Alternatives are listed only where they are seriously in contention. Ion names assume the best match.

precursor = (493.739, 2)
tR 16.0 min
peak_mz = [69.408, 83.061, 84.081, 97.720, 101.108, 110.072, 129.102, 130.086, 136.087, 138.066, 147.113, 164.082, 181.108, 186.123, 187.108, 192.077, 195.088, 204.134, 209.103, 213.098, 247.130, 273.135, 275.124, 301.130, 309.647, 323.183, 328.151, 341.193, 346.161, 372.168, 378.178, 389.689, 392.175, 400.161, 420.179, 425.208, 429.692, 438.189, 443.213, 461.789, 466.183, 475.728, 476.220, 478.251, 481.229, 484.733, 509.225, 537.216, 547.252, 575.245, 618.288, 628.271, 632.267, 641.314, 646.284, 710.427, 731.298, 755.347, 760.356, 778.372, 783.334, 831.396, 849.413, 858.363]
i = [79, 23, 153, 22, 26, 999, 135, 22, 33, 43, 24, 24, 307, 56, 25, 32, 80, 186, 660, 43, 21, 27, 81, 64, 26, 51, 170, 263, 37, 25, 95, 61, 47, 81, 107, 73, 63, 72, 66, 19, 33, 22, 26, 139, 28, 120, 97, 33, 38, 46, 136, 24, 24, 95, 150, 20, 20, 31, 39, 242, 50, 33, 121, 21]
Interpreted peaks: 84.08 [imm(K-NH3)]; 101.11 [imm(K)]; 110.07 [imm(H)]; 129.10 [y1-H2O+]; 130.09 [y1-NH3+]; 147.11 [y1+]; 181.11 [a2+]; 186.12 [y2-H2O+]; 187.11 [y2-NH3+]; 195.09 [int. HG]; 204.13 [y2+]; 209.10 [b2+]; 247.13 [int. HH-CO]; 273.14 [int. HY-CO]; 275.12 [int. HH]; 301.13 [int. HY]; 323.18 [y3-H2O+]; 328.15 [b3-H2O+]; 341.19 [y3+]; 346.16 [b3+]; 372.17 [int. AHY]; 389.69 [y6++]; 392.18 [b6++]; 425.21 [y7++]; 438.19 [int. HYH]; 478.25 [y4+]; 481.23 [a4+]; 484.73 [precursor-H2O++]; 509.23 [b4+]; 575.25 [int. HYHH]; 618.29 [a5+]; 628.27 [b5-H2O+]; 641.31 [y5+]; 646.28 [b5+]; 778.37 [y6+]; 849.41 [y7+]
Best match: HAHYHHGK
How sure: 99%
Matched intensity: 81%; Neutral mass: 985.463 Da; Residues whose order the peaks leave open: none

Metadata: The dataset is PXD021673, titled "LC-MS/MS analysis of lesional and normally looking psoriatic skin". Sample origin: Homo sapiens. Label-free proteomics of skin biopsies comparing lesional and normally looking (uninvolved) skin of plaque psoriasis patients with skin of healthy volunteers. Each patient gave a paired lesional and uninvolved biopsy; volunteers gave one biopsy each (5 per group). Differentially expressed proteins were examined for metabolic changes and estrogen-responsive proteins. The sample: material: healthy skin; clinical group: healthy volunteer. Digest: trypsin. For these measurements the instrument was Q Exactive and fragmentation was done by HCD.